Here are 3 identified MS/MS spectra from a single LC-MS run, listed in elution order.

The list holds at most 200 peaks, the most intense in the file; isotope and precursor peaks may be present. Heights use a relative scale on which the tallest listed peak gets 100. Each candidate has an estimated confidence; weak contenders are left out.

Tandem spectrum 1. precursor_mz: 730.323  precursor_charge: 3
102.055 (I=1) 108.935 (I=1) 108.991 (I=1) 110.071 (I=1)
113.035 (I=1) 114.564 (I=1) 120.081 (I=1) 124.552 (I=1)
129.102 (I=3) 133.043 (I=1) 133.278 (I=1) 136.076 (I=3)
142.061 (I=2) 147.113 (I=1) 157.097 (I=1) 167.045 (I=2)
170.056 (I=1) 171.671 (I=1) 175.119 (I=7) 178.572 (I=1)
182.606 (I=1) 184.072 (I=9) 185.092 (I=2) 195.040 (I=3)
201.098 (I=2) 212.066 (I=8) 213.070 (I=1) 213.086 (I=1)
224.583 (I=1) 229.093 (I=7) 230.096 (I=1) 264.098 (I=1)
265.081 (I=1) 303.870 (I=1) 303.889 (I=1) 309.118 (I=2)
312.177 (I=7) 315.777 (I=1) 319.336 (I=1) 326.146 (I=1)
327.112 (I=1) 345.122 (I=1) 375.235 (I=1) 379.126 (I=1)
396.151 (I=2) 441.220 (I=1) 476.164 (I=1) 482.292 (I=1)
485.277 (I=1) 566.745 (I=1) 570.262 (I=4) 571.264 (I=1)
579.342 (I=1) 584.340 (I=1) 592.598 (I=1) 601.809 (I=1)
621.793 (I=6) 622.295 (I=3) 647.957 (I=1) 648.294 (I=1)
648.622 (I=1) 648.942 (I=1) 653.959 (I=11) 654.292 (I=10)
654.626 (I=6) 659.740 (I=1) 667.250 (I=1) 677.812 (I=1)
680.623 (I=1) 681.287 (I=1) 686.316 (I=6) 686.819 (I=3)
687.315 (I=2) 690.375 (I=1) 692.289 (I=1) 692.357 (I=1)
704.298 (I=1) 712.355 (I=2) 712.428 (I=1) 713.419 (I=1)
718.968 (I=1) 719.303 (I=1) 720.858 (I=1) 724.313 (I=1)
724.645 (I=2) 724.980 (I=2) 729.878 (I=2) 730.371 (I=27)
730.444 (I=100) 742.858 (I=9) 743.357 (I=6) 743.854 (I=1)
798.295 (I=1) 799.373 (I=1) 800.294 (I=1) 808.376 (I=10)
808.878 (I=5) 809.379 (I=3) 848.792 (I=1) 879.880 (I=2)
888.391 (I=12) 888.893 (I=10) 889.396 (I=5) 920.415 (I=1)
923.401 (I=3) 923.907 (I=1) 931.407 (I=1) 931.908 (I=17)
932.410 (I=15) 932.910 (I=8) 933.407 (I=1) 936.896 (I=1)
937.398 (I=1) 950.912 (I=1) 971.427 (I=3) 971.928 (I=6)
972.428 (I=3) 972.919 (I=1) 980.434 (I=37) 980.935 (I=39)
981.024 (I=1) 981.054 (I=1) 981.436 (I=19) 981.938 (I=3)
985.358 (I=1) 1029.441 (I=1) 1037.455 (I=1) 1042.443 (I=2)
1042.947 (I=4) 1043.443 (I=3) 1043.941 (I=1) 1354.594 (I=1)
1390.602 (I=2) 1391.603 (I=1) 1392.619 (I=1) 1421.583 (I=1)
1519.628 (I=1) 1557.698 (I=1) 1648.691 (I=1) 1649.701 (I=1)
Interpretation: NNPSC(cam)MLESSNRLDEEHR at M+1 (prob. 0.99)
Peak labels:
- E immonium, 102.055
- H immonium, 110.071
- C(cam) immonium, 133.043
- PS-CO internal, 157.097
- y1, 175.119
- PS internal, 185.092
- a2, 201.098
- b2-NH3, 212.066
- b2-NH3 13C, 213.070
- b2, 229.093
- b2 13C, 230.096
- b3-NH3, 309.118
- y2, 312.177
- b3, 326.146
- PSC(cam)-H2O internal, 327.112
- PSC(cam) internal, 345.122
- b4-NH3, 396.151
- y3, 441.220
- PSC(cam)M internal, 476.164
- y4, 570.262
- y4 13C, 571.264
- y10²⁺, 621.793
- y10²⁺ 13C, 622.295
- y16³⁺, 653.959
- y16³⁺ 13C, 654.292
- y16³⁺ 13C2, 654.626
- y11²⁺, 686.316
- y11²⁺ 13C, 686.819
- y11²⁺ 13C2, 687.315
- precursor-NH3³⁺, 724.313
- precursor-NH3³⁺ 13C, 724.645
- precursor-NH3³⁺ 13C2, 724.980
- y12²⁺, 742.858
- y12²⁺ 13C, 743.357
- y12²⁺ 13C2, 743.854
- y13-H2O²⁺, 799.373
- y13²⁺, 808.376
- y13²⁺ 13C, 808.878
- y13²⁺ 13C2, 809.379
- y14-NH3²⁺, 879.880
- y14²⁺, 888.391
- y14²⁺ 13C, 888.893
- y14²⁺ 13C2, 889.396
- y15-NH3²⁺, 923.401
- y15-NH3²⁺ 13C, 923.907
- y15²⁺, 931.908
- y15²⁺ 13C, 932.410
- y15²⁺ 13C2, 932.910
- y15²⁺ 13C3, 933.407
- y16-H2O²⁺, 971.427
- y16-NH3²⁺, 971.928
- y16-NH3²⁺ 13C, 972.428
- y16²⁺, 980.434
- y16²⁺ 13C, 980.935
- y16²⁺ 13C2, 981.436
- y16²⁺ 13C3, 981.938
- y17²⁺, 1037.455
- y11-NH3, 1354.594

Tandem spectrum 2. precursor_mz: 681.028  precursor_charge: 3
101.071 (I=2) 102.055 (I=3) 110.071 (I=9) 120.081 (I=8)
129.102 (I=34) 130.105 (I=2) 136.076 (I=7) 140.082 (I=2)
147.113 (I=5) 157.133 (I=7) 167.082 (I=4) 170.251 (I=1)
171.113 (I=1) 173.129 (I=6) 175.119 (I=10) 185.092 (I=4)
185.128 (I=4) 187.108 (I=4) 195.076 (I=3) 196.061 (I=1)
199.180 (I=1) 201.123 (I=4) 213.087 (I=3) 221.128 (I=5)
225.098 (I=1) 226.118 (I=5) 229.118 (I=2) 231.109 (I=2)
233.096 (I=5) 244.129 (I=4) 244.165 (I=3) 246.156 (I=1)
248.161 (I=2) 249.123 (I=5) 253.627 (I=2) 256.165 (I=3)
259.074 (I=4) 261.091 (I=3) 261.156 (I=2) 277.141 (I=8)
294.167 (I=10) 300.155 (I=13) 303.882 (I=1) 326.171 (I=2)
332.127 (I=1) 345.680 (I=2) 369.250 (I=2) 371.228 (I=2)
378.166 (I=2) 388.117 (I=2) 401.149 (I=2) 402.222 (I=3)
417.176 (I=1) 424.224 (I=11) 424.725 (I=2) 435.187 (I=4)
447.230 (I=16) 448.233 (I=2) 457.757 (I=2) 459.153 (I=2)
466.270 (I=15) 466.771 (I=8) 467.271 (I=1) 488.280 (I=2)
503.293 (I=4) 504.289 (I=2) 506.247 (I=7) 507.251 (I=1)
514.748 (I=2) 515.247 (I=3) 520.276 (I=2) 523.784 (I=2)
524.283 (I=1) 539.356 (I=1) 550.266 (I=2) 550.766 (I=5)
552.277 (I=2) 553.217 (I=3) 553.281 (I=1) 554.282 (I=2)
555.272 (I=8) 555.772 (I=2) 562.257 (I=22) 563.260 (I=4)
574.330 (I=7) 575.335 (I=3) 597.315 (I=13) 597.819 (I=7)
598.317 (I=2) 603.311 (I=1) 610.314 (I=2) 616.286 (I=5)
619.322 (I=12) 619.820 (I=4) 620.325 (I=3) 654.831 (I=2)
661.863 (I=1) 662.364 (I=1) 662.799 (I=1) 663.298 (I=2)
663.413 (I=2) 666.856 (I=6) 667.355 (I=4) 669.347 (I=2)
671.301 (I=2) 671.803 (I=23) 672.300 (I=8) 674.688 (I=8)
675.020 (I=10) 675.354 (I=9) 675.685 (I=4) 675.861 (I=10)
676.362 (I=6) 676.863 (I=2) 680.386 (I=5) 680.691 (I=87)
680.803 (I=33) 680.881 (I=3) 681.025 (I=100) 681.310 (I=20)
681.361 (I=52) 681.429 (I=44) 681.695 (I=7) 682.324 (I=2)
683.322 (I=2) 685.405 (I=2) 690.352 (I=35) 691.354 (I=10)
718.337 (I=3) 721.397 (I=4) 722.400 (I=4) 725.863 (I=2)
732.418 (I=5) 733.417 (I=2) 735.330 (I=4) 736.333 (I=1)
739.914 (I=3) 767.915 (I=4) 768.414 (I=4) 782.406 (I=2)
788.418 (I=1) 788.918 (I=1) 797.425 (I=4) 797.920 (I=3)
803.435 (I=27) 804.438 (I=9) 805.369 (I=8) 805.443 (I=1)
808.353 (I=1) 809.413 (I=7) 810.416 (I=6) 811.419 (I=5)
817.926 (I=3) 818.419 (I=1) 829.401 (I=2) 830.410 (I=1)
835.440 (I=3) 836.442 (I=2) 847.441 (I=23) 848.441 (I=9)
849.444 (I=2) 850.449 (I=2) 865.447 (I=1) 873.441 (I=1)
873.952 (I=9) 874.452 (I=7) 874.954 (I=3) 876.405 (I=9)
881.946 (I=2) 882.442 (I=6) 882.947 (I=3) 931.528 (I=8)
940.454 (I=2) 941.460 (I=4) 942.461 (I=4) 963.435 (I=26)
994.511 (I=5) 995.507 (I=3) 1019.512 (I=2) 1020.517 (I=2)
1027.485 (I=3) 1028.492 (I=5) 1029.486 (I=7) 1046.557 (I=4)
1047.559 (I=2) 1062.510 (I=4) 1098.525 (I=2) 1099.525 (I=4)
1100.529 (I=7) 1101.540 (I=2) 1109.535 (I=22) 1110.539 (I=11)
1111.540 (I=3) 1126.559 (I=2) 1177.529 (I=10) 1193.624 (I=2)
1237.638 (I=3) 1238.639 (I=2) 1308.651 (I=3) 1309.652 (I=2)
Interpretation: HRPDLIDFDKLKDSNAR at M+1 (prob. 0.99)
Peak labels:
- H immonium, 110.071
- F immonium, 120.081
- y1, 175.119
- PD-CO internal, 185.092
- b3-H2O²⁺, 187.108
- DL-CO internal, 201.123
- PD internal, 213.087
- DL internal, 229.118
- DK internal, 244.129
- y2, 246.156
- b4²⁺, 253.627
- b2-NH3, 277.141
- b2, 294.167
- PDL internal, 326.171
- y6²⁺, 345.680
- y7²⁺, 402.222
- b7²⁺, 424.224
- b7²⁺ 13C, 424.725
- y4, 447.230
- y4 13C, 448.233
- y8-NH3²⁺, 457.757
- y8²⁺, 466.270
- y8²⁺ 13C, 466.771
- y8²⁺ 13C2, 467.271
- b4, 506.247
- b4 13C, 507.251
- y9²⁺, 523.784
- y9²⁺ 13C, 524.283
- PDLID internal, 554.282
- b9²⁺, 555.272
- b9²⁺ 13C, 555.772
- y5, 562.257
- y5 13C, 563.260
- y10²⁺, 597.315
- y10²⁺ 13C, 597.819
- y10²⁺ 13C2, 598.317
- b10-H2O²⁺, 610.314
- y11²⁺, 654.831
- b11-H2O²⁺, 666.856
- b11-H2O²⁺ 13C, 667.355
- precursor-H2O³⁺, 674.688
- precursor-H2O³⁺ 13C, 675.020
- precursor-H2O³⁺ 13C2, 675.354
- precursor-H2O³⁺ 13C3, 675.685
- b11²⁺, 675.861
- b11²⁺ 13C, 676.362
- b11²⁺ 13C2, 676.863
- precursor³⁺, 680.691
- precursor³⁺ 13C, 681.025
- precursor³⁺ 13C2, 681.361
- precursor³⁺ 13C3, 681.695
- y6, 690.352
- y6 13C, 691.354
- b6, 732.418
- b6 13C, 733.417
- b12²⁺, 739.914
- y13²⁺, 767.915
- y13²⁺ 13C, 768.414
- b13-H2O²⁺, 788.418
- b13-H2O²⁺ 13C, 788.918
- b13²⁺, 797.425
- b13²⁺ 13C, 797.920
- y7, 803.435
- y7 13C, 804.438
- y7 13C2, 805.443
- b7, 847.441
- b7 13C, 848.441
- b7 13C2, 849.444
- b7 13C3, 850.449
- y15-NH3²⁺, 865.447
- y15²⁺, 873.952
- y15²⁺ 13C, 874.452
- y15²⁺ 13C2, 874.954
- y8, 931.528
- b8, 994.511
- b8 13C, 995.507
- y9, 1046.557
- y9 13C, 1047.559
- b9, 1109.535
- b9 13C, 1110.539
- b9 13C2, 1111.540
- y10, 1193.624
- b10, 1237.638
- b10 13C, 1238.639
- y11, 1308.651
- y11 13C, 1309.652

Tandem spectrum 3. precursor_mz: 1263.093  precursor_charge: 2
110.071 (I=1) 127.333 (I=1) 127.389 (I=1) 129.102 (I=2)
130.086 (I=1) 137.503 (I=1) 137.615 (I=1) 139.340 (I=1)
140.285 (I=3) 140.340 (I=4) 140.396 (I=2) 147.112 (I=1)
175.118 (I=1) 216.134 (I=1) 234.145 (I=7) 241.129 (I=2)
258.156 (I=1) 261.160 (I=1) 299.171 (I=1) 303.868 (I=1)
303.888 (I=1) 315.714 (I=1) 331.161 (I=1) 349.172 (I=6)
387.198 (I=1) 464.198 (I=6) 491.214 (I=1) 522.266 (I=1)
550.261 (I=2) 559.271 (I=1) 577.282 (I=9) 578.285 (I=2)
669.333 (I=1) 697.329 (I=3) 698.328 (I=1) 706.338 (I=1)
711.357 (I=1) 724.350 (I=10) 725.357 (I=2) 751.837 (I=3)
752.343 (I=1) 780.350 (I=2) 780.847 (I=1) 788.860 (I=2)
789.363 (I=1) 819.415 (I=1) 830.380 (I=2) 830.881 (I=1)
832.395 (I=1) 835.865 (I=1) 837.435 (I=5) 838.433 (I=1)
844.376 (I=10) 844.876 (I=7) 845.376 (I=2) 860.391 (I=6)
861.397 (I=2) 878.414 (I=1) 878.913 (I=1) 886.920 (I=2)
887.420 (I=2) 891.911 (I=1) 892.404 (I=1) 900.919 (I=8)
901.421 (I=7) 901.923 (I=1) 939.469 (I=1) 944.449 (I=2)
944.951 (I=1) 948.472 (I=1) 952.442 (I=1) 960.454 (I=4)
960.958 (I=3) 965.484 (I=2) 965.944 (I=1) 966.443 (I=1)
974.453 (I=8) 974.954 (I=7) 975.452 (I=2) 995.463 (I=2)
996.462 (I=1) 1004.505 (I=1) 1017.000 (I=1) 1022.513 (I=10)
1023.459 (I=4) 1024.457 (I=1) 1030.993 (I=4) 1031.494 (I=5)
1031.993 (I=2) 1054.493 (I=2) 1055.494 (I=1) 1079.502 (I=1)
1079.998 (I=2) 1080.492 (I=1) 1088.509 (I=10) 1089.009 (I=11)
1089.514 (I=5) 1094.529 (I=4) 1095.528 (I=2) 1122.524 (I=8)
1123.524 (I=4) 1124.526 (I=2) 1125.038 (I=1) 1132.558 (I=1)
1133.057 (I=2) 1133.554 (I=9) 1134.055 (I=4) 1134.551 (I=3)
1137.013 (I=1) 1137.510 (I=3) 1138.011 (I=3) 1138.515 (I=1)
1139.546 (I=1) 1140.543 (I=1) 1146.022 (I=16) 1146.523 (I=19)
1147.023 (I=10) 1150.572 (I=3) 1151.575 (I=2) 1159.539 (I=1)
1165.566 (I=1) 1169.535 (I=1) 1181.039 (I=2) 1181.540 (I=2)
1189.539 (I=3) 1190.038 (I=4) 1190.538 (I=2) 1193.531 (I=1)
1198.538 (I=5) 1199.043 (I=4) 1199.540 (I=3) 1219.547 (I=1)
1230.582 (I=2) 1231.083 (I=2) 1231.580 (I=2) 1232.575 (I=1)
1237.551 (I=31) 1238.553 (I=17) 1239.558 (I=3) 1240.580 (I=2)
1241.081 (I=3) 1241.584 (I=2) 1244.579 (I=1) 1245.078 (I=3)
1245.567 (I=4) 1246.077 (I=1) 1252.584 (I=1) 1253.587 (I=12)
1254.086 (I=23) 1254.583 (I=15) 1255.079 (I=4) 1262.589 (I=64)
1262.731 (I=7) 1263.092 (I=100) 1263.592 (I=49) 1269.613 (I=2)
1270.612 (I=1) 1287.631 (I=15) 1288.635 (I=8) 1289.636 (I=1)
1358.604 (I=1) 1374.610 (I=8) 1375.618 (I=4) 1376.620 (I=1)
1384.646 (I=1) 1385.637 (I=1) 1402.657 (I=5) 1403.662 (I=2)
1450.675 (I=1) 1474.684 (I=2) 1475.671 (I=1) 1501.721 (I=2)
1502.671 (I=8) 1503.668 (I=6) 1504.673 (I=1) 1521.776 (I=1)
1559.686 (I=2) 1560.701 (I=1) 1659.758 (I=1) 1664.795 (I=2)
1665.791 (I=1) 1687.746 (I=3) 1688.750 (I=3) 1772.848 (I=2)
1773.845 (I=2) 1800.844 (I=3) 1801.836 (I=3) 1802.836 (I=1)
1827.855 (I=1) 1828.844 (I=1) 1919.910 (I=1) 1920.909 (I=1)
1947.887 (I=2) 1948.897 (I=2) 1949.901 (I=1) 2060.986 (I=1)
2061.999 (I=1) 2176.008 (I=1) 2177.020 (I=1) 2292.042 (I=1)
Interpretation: TREYFYYVDHQGQLFLDDSK at M+1 (prob. 0.99)
Peak labels:
- H immonium, 110.071
- y1-H2O, 129.102
- y1-NH3, 130.086
- y1, 147.112
- y2-H2O, 216.134
- y2, 234.145
- b2-NH3, 241.129
- b2, 258.156
- LF internal, 261.160
- GQL internal, 299.171
- y3-H2O, 331.161
- y3, 349.172
- b3, 387.198
- y4, 464.198
- FLDD internal, 491.214
- a4, 522.266
- b4, 550.261
- y5-H2O, 559.271
- y5, 577.282
- y5 13C, 578.285
- a5, 669.333
- b5, 697.329
- b5 13C, 698.328
- y6-H2O, 706.338
- y6, 724.350
- y6 13C, 725.357
- b11²⁺, 751.837
- b11²⁺ 13C, 752.343
- b12²⁺, 780.350
- b12²⁺ 13C, 780.847
- a6, 832.395
- b13-NH3²⁺, 835.865
- y7, 837.435
- y7 13C, 838.433
- b13²⁺, 844.376
- b13²⁺ 13C, 844.876
- b13²⁺ 13C2, 845.376
- b6, 860.391
- b6 13C, 861.397
- b14-H2O²⁺, 891.911
- b14²⁺, 900.919
- b14²⁺ 13C, 901.421
- b14²⁺ 13C2, 901.923
- y8-NH3, 948.472
- y8, 965.484
- b15-NH3²⁺, 965.944
- b15-NH3²⁺ 13C, 966.443
- b15²⁺, 974.453
- b15²⁺ 13C, 974.954
- b15²⁺ 13C2, 975.452
- a7, 995.463
- a7 13C, 996.462
- y9-H2O, 1004.505
- y9, 1022.513
- b7, 1023.459
- b7 13C, 1024.457
- b16²⁺, 1030.993
- b16²⁺ 13C, 1031.494
- b16²⁺ 13C2, 1031.993
- b17-H2O²⁺, 1079.502
- b17-NH3²⁺, 1079.998
- b17-NH3²⁺ 13C, 1080.492
- b17²⁺, 1088.509
- b17²⁺ 13C, 1089.009
- b17²⁺ 13C2, 1089.514
- a8, 1094.529
- a8 13C, 1095.528
- b8, 1122.524
- b8 13C, 1123.524
- b8 13C2, 1124.526
- y10-H2O, 1132.558
- y10-NH3, 1133.554
- y10-NH3 13C, 1134.551
- b18-H2O²⁺, 1137.013
- b18-NH3²⁺, 1137.510
- b18-NH3²⁺ 13C, 1138.011
- b18-NH3²⁺ 13C2, 1138.515
- b18²⁺, 1146.022
- b18²⁺ 13C, 1146.523
- b18²⁺ 13C2, 1147.023
- y10, 1150.572
- y10 13C, 1151.575
- b19²⁺, 1189.539
- b19²⁺ 13C, 1190.038
- b19²⁺ 13C2, 1190.538
- b9-H2O, 1219.547
- b9, 1237.551
- b9 13C, 1238.553
- b9 13C2, 1239.558
- precursor-H2O²⁺, 1253.587
- precursor-NH3²⁺, 1254.086
- precursor-NH3²⁺ 13C, 1254.583
- precursor-NH3²⁺ 13C2, 1255.079
- precursor²⁺, 1262.589
- precursor²⁺ 13C, 1263.092
- precursor²⁺ 13C2, 1263.592
- y11-H2O, 1269.613
- y11-H2O 13C, 1270.612
- y11, 1287.631
- y11 13C, 1288.635
- y11 13C2, 1289.636
- b10, 1374.610
- b10 13C, 1375.618
- b10 13C2, 1376.620
- y12-H2O, 1384.646
- y12, 1402.657
- y12 13C, 1403.662
- y13, 1501.721
- b11, 1502.671
- b11 13C, 1503.668
- b11 13C2, 1504.673
- b12, 1559.686
- b12 13C, 1560.701
- a13, 1659.758
- y14, 1664.795
- y14 13C, 1665.791
- b13, 1687.746
- b13 13C, 1688.750
- b14, 1800.844
- b14 13C, 1801.836
- b14 13C2, 1802.836
- y15, 1827.855
- y15 13C, 1828.844
- a15, 1919.910
- a15 13C, 1920.909
- b15, 1947.887
- b15 13C, 1948.897
- b15 13C2, 1949.901
- b16, 2060.986
- b16 13C, 2061.999
- b17, 2176.008
- b17 13C, 2177.020

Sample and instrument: Taxon: Homo sapiens. Conditions of this sample: material: right atrium biopsy; clinical group: mitral valve regurgitation; fraction: 7. Enzyme used for proteolysis: trypsin. Which instrument and fragmentation? Q Exactive and HCD.